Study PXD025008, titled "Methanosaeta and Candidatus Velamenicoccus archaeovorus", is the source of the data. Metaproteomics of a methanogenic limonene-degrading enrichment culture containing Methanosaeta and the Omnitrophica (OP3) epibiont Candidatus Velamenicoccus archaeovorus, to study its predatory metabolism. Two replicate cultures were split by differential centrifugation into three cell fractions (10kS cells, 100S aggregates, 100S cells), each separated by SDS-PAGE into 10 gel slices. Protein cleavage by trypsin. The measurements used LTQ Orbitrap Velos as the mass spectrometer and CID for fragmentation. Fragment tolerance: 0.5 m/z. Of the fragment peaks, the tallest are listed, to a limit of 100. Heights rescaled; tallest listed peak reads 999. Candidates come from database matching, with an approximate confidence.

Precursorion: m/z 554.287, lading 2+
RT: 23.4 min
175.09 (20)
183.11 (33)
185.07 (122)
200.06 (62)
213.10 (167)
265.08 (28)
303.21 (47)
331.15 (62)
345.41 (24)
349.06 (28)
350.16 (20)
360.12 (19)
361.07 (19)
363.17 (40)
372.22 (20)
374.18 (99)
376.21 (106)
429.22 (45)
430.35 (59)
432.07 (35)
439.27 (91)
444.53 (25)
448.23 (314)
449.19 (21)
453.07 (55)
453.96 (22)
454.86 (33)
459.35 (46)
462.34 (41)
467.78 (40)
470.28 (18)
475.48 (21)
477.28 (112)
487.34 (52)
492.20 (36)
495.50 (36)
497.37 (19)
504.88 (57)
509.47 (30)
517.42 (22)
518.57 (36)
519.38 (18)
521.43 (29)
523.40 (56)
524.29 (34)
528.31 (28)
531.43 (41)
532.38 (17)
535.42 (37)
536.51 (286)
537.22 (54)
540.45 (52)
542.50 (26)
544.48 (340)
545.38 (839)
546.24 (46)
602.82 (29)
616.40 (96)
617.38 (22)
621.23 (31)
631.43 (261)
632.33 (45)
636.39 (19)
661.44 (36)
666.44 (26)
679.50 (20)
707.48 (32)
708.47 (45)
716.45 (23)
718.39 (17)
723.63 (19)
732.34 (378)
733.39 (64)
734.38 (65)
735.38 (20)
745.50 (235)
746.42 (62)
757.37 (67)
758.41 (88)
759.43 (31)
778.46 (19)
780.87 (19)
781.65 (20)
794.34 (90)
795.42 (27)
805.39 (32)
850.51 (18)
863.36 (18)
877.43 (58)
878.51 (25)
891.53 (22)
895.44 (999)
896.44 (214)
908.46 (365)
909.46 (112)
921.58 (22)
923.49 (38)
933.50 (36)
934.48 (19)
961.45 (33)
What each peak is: 895.44 y9, 545.38 precursor-H2O++, 732.34 y8, 544.48 y6, 448.23 y9++, 631.43 y7, 896.44 y9 M+1, 213.10 b2, 185.07 a2, 477.28 b4, 376.21 b3, 439.27 y9-H2O++, 733.39 y8 M+1, 877.43 y9-H2O, 459.35 b4-H2O, 632.33 y7 M+1, 429.22 y5, 933.50 a10, 961.45 b10, 878.51 y9-H2O M+1, 372.22 y4
Putative IDs:
  VLYTSN(+0.98)GPGAK | 98%
Modified residues: deamidation on N6 | Formula: C49H78N12O17 | Monoisotopic mass: 1106.5608 Da | Bonds covered: 7 of 10 | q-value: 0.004